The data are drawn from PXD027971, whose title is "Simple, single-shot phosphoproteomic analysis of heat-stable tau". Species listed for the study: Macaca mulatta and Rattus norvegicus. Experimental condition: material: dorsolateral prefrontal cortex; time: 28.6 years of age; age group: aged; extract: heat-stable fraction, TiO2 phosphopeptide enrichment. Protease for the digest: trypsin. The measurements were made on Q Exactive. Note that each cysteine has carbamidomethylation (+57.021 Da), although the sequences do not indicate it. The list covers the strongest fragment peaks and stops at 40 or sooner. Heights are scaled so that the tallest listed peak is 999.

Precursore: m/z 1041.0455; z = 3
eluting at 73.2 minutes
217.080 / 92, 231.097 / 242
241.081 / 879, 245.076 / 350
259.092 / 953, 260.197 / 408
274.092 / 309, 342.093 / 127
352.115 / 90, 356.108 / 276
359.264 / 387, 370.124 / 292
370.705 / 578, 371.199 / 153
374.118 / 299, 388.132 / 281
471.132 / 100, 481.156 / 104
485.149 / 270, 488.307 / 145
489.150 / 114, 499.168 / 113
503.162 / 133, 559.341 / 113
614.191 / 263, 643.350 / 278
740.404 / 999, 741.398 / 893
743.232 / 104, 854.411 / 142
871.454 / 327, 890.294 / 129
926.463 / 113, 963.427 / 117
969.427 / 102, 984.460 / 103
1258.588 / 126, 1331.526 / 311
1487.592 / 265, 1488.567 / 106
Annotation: y2+ = 260.197; y3+ = 359.264; y4+ = 488.307; y5+ = 559.341; y8+ = 969.427; b2+ = 259.092; b3+ = 374.118; b4+ = 503.162; b7+ = 890.294; y8-H3PO4+ = 871.454; y11-H3PO4+ = 1258.588; b2-H2O+ = 241.081; b3-H2O+ = 356.108; b4-H2O+ = 485.149; b5-H2O+ = 614.191; b6-H2O+ = 743.232; a2+ = 231.097; int(ED-CO) = 217.080; int(ED) = 245.076; int(EEE-H2O) = 370.124; int(EEE) = 388.132
Candidate: EEDEEEEEDDEEEEEEEDS[+79.9663]QAEVLK
Estimated confidence: highly likely
Formula: C119H178N27O69P
Precursor mass error: +5.1 ppm
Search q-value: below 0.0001
Neutral mass: 3120.115 Da
Order not shown by the fragments: E8-E17, D18-Q20, L24-K25